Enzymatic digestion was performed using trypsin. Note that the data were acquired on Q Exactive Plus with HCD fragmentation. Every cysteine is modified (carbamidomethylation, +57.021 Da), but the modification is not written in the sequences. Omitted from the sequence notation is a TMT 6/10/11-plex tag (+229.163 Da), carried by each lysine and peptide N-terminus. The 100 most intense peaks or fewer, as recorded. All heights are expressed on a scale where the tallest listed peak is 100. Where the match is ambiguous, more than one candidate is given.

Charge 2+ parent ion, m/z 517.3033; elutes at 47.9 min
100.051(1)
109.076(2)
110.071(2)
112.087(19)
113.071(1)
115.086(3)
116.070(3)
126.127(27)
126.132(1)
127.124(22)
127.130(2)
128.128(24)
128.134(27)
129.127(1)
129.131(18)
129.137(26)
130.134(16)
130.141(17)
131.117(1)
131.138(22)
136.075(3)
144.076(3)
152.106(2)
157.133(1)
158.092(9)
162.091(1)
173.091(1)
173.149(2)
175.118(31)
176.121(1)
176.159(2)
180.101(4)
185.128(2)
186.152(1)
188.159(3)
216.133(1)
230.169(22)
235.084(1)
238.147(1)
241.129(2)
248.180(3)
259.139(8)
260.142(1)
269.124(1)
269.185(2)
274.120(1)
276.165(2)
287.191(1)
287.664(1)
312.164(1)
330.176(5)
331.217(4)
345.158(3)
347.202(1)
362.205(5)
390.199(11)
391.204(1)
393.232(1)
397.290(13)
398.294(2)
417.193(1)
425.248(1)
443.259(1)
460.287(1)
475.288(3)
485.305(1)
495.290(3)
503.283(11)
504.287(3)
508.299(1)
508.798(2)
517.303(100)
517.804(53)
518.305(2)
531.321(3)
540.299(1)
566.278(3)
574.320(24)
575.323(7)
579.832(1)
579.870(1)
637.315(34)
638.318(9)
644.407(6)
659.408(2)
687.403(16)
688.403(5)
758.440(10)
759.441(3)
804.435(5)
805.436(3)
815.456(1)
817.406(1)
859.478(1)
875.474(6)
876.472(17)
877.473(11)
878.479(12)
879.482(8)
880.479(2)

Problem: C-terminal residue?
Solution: Arginine, R.

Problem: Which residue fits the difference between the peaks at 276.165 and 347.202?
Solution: The gap amounts to 71.037; the matching residue is alanine (A) at residue mass 71.037.

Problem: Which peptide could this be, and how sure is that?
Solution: CLALATR, confident, 99%

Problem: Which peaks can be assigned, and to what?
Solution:
m/z 112.087: imm. R-NH3
m/z 126.127: tag reporter
m/z 126.132: tag reporter
m/z 127.124: tag reporter
m/z 127.130: tag reporter
m/z 128.128: tag reporter
m/z 128.134: tag reporter
m/z 129.127: tag reporter
m/z 129.131: tag reporter
m/z 129.137: tag reporter
m/z 130.134: tag reporter
m/z 130.141: tag reporter
m/z 131.138: tag reporter
m/z 157.133: internal LA-CO
m/z 158.092: y1-NH3
m/z 173.091: internal AT
m/z 175.118: y1
m/z 176.121: y1 iso1
m/z 185.128: internal LA
m/z 230.169: intact tag
m/z 259.139: y2-NH3
m/z 260.142: y2-NH3 iso1
m/z 276.165: y2
m/z 330.176: y3-NH3
m/z 347.202: y3
m/z 362.205: a1
m/z 390.199: b1
m/z 391.204: b1 iso1
m/z 443.259: y4-NH3
m/z 460.287: y4
m/z 475.288: a2
m/z 503.283: b2
m/z 504.287: b2 iso1
m/z 508.299: precursor-H2O 2+
m/z 517.303: precursor 2+
m/z 517.804: precursor 2+ iso1
m/z 518.305: precursor 2+ iso2
m/z 531.321: y5
m/z 574.320: b3
m/z 575.323: b3 iso1
m/z 644.407: y6
m/z 659.408: a4
m/z 687.403: b4
m/z 688.403: b4 iso1
m/z 758.440: b5
m/z 759.441: b5 iso1